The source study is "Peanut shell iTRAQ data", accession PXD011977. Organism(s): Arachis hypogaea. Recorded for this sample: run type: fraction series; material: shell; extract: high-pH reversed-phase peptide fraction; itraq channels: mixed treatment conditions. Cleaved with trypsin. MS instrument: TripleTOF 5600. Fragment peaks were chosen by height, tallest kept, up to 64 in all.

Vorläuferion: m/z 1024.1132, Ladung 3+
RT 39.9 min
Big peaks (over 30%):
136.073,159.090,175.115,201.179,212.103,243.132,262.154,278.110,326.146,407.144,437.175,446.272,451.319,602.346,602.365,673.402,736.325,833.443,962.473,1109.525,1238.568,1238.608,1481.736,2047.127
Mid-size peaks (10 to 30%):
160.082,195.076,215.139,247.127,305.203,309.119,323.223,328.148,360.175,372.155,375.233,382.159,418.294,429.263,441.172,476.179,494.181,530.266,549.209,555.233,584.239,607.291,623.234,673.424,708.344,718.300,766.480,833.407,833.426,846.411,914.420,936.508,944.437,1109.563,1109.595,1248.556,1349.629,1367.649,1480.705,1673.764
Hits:
- IESEGGYIETWNPNNQEFEC[Carbamidomethyl]AGVALSR, 0.50
- LESEGGYIETWNPNNQEFEC[Carbamidomethyl]AGVALSR, 0.50
Neutral mass: 3069.318 Da
Ion assignments (best match): 262.154 (y2); 375.233 (y3); 446.272 (y4); 602.365 (y6); 673.402 (y7); 833.426 (y8); 962.473 (y9); 1109.525 (y10); 1238.568 (y11); 1480.705 (y13); 846.411 (y15²⁺); 914.420 (y24³⁺); 243.132 (b2); 736.325 (b7); 1349.629 (y12-NH3); 1673.764 (y15-H2O); 555.233 (b6-H2O); 718.300 (b7-H2O); 215.139 (a2); 212.103 (int(NP)); 326.146 (int(NPN)); 136.073 (imm Y); 159.090 (imm W)